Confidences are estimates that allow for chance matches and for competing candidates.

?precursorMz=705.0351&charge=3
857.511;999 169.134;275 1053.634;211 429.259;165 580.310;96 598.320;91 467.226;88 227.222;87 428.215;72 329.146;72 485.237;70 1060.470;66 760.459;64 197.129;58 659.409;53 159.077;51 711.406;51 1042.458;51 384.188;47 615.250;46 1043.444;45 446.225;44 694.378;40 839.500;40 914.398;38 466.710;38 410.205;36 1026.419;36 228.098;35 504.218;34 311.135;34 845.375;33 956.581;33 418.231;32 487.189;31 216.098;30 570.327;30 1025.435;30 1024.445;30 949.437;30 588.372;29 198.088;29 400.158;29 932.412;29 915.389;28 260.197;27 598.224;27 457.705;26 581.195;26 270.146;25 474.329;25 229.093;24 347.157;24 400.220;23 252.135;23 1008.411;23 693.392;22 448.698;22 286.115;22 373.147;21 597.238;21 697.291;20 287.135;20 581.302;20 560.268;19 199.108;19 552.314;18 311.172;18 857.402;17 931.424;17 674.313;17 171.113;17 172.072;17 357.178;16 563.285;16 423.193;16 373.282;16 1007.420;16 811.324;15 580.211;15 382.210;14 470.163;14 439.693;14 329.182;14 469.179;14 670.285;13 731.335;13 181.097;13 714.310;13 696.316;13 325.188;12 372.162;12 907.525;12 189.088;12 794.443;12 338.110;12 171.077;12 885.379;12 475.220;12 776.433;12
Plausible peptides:
  ASSTVNNGNSQPVPTANTIIK, probability 0.99
Elemental formula: C88H149N27O33
Precursor mass error: +1.1 ppm
Explained intensity: 74%
Bond coverage: 17 of 20
Protein match: Probable ATP-dependent RNA helicase DDX6 (ddx6, A0AC58HUN9)
Taxon: Danio rerio
Assigned peaks:
ion	m/z
b2	159.077
int(PV-CO)	169.134
int(ST-H2O)	171.077
int(PT-CO)	171.113
int(NG)	172.072
int(PT-H2O)	181.097
int(ST)	189.088
int(PV)	197.129
int(SQ-H2O)	198.088
int(PT)	199.108
int(SQ)	216.098
b3-H2O	228.098
int(NN)	229.093
int(PTA-H2O)	252.135
y2	260.197
int(PTA)	270.146
int(NNG)	286.115
int(TAN)	287.135
int(NTI-H2O)	311.172
int(QPV)	325.188
b4-H2O	329.146
int(NTI)	329.182
b4	347.157
int(NGNS)	373.147
y3	373.282
int(PTAN)	384.188
int(NNGN)	400.158
int(ANTI)	400.220
a5	418.231
b5-H2O	428.215
y8^2+	429.259
b5	446.225
y4	474.329
int(PTANT)	485.237
b6	560.268
int(PVPTAN)	580.310
y5	588.372
int(PTANTI)	598.320
y6	659.409
b7	674.313
b8-NH3	714.310
b8	731.335
y7	760.459
y8-H2O	839.500
b9	845.375
y8	857.511
b10-H2O	914.398
b10-NH3	915.389
b10	932.412
y9	956.581
b11-H2O	1042.458
b11-NH3	1043.444
y10	1053.634
b11	1060.470

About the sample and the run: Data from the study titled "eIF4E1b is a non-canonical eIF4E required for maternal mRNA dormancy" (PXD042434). Sample species: Danio rerio. Digestion: trypsin. Ions fragmented via HCD.